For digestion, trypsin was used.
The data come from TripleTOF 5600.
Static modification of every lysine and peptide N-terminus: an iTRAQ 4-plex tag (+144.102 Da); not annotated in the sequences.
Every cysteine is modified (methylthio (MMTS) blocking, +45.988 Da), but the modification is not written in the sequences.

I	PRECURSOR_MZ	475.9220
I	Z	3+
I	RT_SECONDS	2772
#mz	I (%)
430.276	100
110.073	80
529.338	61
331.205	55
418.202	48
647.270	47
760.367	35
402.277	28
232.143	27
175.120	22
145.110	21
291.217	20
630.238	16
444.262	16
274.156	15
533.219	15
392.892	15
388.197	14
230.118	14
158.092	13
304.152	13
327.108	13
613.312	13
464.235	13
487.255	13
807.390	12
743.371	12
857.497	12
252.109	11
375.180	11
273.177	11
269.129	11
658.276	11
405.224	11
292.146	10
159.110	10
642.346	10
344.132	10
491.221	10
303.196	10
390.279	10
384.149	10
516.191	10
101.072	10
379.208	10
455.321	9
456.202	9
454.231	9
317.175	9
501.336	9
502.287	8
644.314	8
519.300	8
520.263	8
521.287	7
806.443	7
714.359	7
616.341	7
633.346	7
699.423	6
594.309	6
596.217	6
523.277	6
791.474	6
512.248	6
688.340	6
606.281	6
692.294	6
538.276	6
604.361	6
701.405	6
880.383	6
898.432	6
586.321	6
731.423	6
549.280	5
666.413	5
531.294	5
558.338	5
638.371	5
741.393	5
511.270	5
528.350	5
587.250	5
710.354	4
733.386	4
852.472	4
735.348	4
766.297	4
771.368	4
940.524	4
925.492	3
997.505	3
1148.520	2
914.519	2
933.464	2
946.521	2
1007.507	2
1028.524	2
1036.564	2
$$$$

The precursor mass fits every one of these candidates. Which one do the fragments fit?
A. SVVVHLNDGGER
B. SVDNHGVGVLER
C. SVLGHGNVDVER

A, namely SVVVHLNDGGER.

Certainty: confident
Ion assignments: 175.120: y1, 418.202: y4, 533.219: y5, 647.270: y6, 760.367: y7, 232.143: b1, 331.205: b2, 430.276: b3, 529.338: b4, 666.413: b5, 158.092: y1-NH3, 630.238: y6-NH3, 880.383: y8-NH3, 402.277: a3, 110.073: H immonium, 145.110: tag ion